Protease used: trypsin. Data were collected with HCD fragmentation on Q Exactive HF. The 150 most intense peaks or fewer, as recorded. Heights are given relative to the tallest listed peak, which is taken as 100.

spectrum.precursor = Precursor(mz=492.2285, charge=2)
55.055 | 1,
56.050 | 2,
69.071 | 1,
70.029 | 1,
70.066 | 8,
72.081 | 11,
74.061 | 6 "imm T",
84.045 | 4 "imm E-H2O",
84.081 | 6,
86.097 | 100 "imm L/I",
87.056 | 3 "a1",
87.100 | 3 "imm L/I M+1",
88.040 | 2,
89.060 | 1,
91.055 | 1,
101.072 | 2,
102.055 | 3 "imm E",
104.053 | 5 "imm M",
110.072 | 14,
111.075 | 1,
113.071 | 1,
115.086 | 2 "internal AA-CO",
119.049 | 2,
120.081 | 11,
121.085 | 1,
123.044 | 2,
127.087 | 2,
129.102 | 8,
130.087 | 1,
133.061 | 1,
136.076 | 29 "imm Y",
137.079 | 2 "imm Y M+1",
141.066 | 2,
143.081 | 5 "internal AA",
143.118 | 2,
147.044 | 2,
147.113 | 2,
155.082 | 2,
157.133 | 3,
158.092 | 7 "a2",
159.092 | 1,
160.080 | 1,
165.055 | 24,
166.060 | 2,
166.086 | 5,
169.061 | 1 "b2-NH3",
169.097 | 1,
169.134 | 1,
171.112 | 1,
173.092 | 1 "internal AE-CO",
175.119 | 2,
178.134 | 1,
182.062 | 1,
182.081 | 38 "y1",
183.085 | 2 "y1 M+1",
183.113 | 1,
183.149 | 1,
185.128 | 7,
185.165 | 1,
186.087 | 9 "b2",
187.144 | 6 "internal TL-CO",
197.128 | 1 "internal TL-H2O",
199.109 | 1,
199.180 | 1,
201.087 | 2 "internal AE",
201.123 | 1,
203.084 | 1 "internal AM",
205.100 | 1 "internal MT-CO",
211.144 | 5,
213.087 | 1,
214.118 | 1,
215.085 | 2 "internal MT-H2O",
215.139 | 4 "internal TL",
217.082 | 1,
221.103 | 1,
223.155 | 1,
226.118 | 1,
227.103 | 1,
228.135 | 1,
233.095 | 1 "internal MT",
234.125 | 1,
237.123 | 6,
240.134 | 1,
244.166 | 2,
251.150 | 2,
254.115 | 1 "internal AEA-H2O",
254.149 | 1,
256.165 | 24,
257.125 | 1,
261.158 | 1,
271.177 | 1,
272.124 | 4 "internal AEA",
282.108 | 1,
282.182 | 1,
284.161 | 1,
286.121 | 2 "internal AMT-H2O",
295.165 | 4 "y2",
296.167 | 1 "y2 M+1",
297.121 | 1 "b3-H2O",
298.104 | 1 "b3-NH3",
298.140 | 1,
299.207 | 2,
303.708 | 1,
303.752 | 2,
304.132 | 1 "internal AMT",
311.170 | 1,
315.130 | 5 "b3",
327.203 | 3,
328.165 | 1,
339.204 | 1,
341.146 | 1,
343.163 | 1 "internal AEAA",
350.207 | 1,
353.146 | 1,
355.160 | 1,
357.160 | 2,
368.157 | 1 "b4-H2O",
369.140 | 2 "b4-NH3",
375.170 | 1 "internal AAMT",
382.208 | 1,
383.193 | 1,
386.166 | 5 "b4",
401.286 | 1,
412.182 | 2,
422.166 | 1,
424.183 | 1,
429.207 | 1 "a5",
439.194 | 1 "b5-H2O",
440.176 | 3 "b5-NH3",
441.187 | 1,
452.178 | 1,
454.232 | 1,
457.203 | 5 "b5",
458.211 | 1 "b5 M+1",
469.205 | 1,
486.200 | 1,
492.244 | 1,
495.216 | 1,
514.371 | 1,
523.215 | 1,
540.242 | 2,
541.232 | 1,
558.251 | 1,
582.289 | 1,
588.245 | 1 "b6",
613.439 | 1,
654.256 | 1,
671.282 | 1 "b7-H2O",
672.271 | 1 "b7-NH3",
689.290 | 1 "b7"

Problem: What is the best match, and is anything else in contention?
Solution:
1. NAEAAMTLY, 99%

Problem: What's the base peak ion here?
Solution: m/z 86.097 is labelled imm L/I, which refers to the immonium ion of leucine or isoleucine.

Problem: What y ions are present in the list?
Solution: y1 and y2.

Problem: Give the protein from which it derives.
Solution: Isoleucine--tRNA ligase (ileS, A0A3F3H804), residues 828 to 836.

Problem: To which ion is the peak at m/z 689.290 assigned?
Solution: The peak at m/z 689.290 comes from b7, that is, the first 7 residues (NAEAAMT), charge 1+.